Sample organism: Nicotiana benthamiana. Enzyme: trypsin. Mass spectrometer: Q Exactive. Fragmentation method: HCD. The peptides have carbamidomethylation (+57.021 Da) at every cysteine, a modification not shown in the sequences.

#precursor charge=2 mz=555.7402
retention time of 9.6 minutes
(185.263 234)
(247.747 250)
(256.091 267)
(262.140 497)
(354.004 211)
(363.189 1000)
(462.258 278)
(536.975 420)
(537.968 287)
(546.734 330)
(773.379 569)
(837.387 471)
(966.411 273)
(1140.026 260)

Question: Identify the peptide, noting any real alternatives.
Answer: GSENM(ox)NVTDK [0.99]

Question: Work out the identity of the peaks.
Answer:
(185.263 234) [?]
(247.747 250) [?]
(256.091 267) [b3-H2O]
(262.140 497) [y2]
(354.004 211) [?]
(363.189 1000) [y3]
(462.258 278) [y4]
(536.975 420) [?]
(537.968 287) [?]
(546.734 330) [precursor-H2O²⁺]
(773.379 569) [y7-CH4SO]
(837.387 471) [y7]
(966.411 273) [y8]
(1140.026 260) [?]

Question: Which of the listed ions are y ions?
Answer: y2, y3, y4, y7 and y8.